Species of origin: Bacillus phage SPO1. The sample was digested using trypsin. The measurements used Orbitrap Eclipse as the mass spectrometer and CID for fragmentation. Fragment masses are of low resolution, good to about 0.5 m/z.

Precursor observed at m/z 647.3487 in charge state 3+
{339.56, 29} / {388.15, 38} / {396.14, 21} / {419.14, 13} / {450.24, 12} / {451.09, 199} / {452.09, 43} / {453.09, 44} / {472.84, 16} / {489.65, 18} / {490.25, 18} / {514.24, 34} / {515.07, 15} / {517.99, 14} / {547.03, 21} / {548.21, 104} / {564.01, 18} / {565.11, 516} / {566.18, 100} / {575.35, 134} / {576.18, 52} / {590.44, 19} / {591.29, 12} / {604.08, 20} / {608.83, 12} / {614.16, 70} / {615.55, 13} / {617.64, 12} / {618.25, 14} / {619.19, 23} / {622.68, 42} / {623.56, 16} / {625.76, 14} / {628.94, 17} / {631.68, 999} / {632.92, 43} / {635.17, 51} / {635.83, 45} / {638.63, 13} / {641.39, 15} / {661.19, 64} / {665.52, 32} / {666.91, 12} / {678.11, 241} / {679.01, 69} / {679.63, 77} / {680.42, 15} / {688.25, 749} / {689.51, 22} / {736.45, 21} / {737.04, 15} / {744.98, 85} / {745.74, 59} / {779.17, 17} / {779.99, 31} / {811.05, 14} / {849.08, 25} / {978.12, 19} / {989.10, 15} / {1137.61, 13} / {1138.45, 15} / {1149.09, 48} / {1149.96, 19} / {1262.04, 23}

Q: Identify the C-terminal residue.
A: Lysine, symbol K.

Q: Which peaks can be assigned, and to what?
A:
mz,ion
451.09,y1
565.11,y2
678.11,y3
339.56,y3²⁺
396.14,y4²⁺
453.09,y5²⁺
849.08,b4
1149.09,b7
575.35,b7²⁺
631.68,b8²⁺
688.25,b9²⁺
744.98,b10²⁺
547.03,y2-H2O
548.21,y2-NH3
661.19,y3-NH3
622.68,b8-H2O²⁺
452.09,y1 isotope
566.18,y2 isotope
679.01,y3 isotope
1149.96,b7 isotope

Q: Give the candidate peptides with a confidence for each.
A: [TMTpro]-NWDEEGNLLNK[TMTpro]
Estimated confidence: 99%
Other candidates: none